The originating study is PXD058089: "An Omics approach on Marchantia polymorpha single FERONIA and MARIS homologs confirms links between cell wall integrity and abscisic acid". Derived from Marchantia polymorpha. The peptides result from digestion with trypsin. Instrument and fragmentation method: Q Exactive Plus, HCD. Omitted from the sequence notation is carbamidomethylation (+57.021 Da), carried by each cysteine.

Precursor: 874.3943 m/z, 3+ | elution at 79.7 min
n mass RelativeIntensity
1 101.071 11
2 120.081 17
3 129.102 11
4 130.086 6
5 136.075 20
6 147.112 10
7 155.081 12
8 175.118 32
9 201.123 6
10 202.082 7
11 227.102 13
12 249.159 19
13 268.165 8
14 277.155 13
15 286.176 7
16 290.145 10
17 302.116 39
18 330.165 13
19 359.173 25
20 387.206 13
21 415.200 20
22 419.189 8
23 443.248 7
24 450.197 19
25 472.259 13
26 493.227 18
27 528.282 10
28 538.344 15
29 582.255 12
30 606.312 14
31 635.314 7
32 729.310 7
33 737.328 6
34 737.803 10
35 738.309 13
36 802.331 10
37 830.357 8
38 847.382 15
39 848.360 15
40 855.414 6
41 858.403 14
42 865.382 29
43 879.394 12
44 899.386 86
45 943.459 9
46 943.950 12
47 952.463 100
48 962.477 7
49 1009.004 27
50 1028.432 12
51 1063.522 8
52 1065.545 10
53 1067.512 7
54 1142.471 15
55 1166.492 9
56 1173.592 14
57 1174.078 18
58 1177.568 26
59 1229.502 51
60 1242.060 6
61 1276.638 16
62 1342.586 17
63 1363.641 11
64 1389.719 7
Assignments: 101.071 is imm Q, 120.081 is imm F, 136.075 is imm Y, 155.081 is internal-PG, 175.118 is y1, 201.123 is internal-IS, 202.082 is internal-SN, 227.102 is internal-EP, 290.145 is y2, 302.116 is b3-NH3, 415.200 is internal-PGM[+15.9949]I, 419.189 is y3, 450.197 is y7(2+), 528.282 is internal-PGM[+15.9949]II, 582.255 is y4, 737.328 is b7, 802.331 is y6, 847.382 is b8-H2O, 848.360 is b8-NH3, 865.382 is b8, 899.386 is y7, 1028.432 is y8, 1142.471 is y9, 1166.492 is b11, 1229.502 is y10, 1342.586 is y11
Possible sequences:
  FGNM[+15.9949]TGLQPGM[+15.9949]IISNEPGYYEDR: 0.99
Modifications: oxidation on M4 and oxidation on M11
Bonds covered: 13 of 22
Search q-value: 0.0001
Neutral mass: 2620.161 Da
Order not fixed by the main ion series: F1-L7, P9-M11, G18-Y19